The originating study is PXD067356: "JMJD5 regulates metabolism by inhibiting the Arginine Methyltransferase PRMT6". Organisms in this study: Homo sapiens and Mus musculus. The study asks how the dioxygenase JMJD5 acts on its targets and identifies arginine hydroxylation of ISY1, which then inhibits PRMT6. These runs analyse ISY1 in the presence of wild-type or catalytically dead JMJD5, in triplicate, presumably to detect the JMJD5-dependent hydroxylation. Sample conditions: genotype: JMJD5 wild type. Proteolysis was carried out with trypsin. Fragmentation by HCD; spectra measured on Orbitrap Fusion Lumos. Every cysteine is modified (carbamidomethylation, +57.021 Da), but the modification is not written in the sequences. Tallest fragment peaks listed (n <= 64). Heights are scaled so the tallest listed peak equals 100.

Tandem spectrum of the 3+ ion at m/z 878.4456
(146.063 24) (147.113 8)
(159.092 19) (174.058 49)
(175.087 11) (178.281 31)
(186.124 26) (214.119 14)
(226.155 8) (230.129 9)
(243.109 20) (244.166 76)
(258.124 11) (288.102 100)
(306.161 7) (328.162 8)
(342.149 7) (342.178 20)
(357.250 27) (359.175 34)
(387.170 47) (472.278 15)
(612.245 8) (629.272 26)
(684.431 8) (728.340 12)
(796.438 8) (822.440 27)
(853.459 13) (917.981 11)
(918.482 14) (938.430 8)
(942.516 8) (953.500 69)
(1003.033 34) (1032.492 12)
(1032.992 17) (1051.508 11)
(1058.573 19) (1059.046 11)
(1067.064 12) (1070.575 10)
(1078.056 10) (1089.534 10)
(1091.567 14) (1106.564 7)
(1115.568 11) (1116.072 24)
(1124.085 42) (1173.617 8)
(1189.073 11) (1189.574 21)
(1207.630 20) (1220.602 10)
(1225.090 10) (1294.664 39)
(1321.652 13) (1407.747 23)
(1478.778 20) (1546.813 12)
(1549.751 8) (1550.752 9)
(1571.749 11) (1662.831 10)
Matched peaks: 147.113 y1 | 244.166 y2 | 357.250 y3 | 472.278 y4 | 684.431 y6 | 942.516 y8 | 1070.575 y9 | 1207.630 y10 | 1294.664 y11 | 1407.747 y12 | 1478.778 y13 | 796.438 y14++ | 853.459 y15++ | 917.981 y16++ | 953.500 y17++ | 1003.033 y18++ | 1067.064 y19++ | 1124.085 y20++ | 1173.617 y21++ | 174.058 b1 | 288.102 b2 | 387.170 b3 | 629.272 b5 | 728.340 b6 | 226.155 y2-H2O | 1115.568 y20-NH3++ | 612.245 b5-NH3 | 1321.652 b12-H2O | 146.063 a1 | 359.175 a3 | 186.124 int. NV-CO | 214.119 int. NV | 243.109 int. NQ | 328.162 int. NVN | 342.178 int. VNQ | 918.482 y16++ isotope | 1116.072 y20-NH3++ isotope
Candidates:
* [Acetyl]-MNVNQVAENLALSHQEELVDLPK (prob. 99%)
Formula: C113H185N31O39S | Monoisotopic mass: 2632.3167 Da | Precursor mass error: -0.6 ppm | Intensity explained: 73% | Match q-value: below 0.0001 | Protein match: U3 small nucleolar RNA-associated protein 14 homolog C (UTP14C, Q5TAP6) | Location: 1-23 | Measured neutral mass: 2632.315 Da